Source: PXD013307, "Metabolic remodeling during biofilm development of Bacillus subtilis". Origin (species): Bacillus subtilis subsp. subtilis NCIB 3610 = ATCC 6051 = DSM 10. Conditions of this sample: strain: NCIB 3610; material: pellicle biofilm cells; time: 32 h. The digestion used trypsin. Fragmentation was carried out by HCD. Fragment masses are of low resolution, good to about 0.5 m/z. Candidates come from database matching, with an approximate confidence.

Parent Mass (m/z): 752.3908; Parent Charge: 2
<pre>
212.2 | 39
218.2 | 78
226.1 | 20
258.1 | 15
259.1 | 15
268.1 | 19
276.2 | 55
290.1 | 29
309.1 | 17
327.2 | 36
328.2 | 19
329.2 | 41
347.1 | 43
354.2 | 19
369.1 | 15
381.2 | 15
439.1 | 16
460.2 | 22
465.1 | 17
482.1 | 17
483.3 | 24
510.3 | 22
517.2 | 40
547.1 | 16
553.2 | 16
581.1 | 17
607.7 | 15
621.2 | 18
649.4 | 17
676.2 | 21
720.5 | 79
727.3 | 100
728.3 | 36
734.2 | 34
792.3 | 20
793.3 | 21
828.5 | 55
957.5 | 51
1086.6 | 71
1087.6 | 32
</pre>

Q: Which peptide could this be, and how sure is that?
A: AAM(ox)KEETPLGLEAK - 99%

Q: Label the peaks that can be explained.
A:
218.2,y2
347.1,y3
460.2,y4
517.2,y5
727.3,y7
828.5,y8
957.5,y9
1086.6,y10
607.7,y11++
290.1,b3
547.1,b5
676.2,b6
728.3,y7 isotope
1087.6,y10 isotope